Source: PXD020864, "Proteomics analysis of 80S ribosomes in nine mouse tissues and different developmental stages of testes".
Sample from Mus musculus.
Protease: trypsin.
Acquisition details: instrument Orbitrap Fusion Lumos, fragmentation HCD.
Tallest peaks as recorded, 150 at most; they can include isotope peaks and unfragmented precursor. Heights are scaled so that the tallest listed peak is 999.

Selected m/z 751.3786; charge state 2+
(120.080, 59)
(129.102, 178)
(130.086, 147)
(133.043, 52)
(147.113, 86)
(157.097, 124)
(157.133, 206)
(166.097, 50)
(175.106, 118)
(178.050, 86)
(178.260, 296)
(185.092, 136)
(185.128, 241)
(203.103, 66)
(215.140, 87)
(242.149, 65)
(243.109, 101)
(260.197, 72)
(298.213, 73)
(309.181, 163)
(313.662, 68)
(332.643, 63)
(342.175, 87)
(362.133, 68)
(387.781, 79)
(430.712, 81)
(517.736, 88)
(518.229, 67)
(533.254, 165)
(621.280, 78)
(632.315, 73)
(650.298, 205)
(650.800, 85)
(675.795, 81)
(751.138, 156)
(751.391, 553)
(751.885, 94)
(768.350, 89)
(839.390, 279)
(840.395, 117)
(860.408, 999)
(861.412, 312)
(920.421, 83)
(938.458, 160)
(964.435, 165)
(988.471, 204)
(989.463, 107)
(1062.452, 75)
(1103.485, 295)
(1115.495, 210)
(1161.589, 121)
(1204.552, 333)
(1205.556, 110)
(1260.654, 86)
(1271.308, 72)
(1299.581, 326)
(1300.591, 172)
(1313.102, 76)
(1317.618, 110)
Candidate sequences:
1. AILTDQPMVC(cam)TPR, very high
Modifications: carbamidomethylation on C10 | Chemical formula: C63H108N18O20S2 | Monoisotopic mass: 1500.7429 Da | Mass error: -0.1 ppm | Share of listed intensity explained: 36% | Bonds covered: 7 of 12 | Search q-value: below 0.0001 | Protein: Retinol dehydrogenase 10 (Rdh10, Q8VCH7) | Taxon: Mus musculus | Order not shown by the fragments: A1-I2, P7-M8, C10-R13
What each peak is:
  533.254 y4
  632.315 y5
  860.408 y7
  430.712 y7(2+)
  988.471 y8
  1103.485 y9
  1204.552 y10
  1317.618 y11
  185.128 b2
  298.213 b3
  157.133 a2
  133.043 Imm-C(cam)
  861.412 y7 iso1
  1205.556 y10 iso1